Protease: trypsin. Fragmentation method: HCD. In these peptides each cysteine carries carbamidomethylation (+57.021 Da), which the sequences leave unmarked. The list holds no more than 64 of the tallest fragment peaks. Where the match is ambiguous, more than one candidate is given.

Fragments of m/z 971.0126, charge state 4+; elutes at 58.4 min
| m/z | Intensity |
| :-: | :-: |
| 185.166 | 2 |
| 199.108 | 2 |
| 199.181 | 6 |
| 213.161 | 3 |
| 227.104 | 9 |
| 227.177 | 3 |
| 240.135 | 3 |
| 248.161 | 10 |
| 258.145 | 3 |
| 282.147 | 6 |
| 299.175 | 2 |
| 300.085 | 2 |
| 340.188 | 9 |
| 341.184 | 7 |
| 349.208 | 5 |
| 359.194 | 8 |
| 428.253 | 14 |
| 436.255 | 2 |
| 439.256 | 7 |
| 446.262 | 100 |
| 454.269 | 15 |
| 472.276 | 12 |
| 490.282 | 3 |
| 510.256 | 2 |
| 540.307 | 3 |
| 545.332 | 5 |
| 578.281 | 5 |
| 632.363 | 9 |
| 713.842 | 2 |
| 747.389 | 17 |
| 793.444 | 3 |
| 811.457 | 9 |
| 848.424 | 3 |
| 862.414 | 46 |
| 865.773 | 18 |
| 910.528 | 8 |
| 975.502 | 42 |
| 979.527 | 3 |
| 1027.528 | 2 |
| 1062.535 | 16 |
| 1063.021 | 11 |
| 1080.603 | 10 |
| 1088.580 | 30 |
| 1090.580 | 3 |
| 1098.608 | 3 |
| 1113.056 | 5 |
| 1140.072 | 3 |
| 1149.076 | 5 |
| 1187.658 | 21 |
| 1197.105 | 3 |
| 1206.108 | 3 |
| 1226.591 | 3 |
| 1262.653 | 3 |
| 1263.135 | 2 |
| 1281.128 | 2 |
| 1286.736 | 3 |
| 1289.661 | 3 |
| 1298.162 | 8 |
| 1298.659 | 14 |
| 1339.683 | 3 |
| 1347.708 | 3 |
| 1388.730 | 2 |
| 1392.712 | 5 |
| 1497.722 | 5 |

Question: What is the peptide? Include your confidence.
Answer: LGSLTPEIVSTPSSPEEEDKSILNAVVLIDDSVPTTK, highly likely

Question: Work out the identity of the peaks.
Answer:
185.166  internal IV-CO
199.108  internal TP
199.181  internal IL-CO
213.161  internal IV
227.104  internal PE
227.177  internal IL
240.135  b3-H2O
248.161  y2
258.145  b3
299.175  internal LNA
340.188  internal PEI
349.208  y3
359.194  internal GSLT
428.253  y4-H2O
439.256  internal PEIV
446.262  y4
454.269  b5-H2O
472.276  b5
545.332  y5
632.363  y6
747.389  y7
793.444  b8-H2O
811.457  b8
862.414  y8
910.528  b9
975.502  y9
1080.603  b11-H2O
1088.580  y10
1098.608  b11
1140.072  b22-H2O^2
1149.076  b22^2
1187.658  y11
1197.105  b23-NH3^2
1262.653  b24^2
1286.736  y12
1289.661  b25-NH3^2
1298.162  b25^2
1298.659  b25^2 M+1
1347.708  b26^2
1388.730  b27-NH3^2